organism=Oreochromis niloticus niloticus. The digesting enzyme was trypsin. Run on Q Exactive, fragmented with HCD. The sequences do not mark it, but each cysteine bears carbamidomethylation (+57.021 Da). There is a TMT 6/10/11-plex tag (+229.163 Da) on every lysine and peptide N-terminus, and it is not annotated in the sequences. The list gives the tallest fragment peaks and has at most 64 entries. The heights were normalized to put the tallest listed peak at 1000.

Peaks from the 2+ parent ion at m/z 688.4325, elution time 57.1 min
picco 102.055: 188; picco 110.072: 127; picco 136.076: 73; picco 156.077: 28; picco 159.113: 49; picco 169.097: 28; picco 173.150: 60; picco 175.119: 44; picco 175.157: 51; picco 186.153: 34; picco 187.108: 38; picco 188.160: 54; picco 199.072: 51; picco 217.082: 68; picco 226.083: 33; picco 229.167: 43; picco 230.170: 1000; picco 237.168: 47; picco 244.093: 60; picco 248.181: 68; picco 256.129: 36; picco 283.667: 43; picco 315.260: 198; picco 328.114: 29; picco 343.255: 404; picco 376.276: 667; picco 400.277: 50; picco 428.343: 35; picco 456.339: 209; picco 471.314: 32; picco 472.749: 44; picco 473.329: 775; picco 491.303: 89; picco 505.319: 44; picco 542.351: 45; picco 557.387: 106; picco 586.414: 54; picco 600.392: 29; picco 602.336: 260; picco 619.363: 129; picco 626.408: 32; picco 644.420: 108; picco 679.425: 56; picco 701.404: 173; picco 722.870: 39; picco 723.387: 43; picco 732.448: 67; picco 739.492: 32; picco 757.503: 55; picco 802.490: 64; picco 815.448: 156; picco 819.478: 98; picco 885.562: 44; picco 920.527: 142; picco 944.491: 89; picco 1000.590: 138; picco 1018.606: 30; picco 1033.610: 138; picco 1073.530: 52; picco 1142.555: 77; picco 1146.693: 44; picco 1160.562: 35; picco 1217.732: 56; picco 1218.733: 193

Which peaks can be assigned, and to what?
376.276 = y1 +K, 491.303 = y2 +D, 619.363 = y3 +Q, 732.448 = y4 +I, 819.478 = y5 +S, 920.527 = y6 +T, 1033.610 = y7 +L, 343.255 = b1 +L, 456.339 = b2 +L, 557.387 = b3 +T, 644.420 = b4 +S, 757.503 = b5 +I, 885.562 = b6 +Q, 1000.590 = b7 +D, 602.336 = y3-17, 626.408 = b4-18, 739.492 = b5-18, 315.260 = a1, 428.343 = a2, 679.425 = precursor-18^2, 244.093 = internal QD, 230.170 = intact tag

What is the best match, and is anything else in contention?
1. LLTSIQDK [0.99]

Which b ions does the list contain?
b1, b2, b3, b4, b5, b6 and b7.

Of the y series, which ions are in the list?
y1, y2, y3, y4, y5, y6 and y7.